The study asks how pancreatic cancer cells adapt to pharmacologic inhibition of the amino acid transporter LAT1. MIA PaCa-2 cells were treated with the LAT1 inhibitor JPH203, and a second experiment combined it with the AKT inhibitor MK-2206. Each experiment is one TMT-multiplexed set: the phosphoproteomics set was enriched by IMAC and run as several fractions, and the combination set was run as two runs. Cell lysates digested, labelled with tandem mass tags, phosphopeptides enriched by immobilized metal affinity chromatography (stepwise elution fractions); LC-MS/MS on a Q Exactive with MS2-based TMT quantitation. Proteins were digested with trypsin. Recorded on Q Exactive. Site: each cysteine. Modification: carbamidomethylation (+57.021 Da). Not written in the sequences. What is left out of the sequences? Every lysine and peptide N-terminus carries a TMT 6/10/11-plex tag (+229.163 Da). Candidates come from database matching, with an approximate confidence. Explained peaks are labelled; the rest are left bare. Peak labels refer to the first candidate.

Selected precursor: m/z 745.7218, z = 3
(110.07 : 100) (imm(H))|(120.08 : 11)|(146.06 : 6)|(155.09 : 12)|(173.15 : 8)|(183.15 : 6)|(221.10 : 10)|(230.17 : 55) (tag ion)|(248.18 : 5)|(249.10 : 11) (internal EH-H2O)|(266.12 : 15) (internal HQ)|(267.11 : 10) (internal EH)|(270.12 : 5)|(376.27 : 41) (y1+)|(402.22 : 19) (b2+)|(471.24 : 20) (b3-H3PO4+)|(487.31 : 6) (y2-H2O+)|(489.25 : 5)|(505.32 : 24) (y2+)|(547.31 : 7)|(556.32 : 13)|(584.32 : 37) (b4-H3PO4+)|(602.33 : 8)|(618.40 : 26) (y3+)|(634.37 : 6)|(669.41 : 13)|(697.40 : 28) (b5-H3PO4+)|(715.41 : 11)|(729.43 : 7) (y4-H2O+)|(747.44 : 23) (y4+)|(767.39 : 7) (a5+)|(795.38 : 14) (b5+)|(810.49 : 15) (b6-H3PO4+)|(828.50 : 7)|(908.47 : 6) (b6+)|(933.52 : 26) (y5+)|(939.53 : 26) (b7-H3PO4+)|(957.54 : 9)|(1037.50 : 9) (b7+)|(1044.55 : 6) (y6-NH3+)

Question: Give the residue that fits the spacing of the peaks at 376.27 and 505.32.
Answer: They sit 129.05 apart, and that matches glutamate (E) (residue mass 129.04).

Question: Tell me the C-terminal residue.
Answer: Lysine [K].

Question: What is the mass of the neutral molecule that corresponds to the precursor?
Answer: 2234.144 Da [(m/z − 1.00728) × 3].

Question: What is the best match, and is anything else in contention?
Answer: GDS[+79.9663]LILEHQWELEK
Certainty: almost certain

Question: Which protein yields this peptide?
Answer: Kinesin-like protein KIF1B (KIF1B, O60333), residues 1485 to 1498.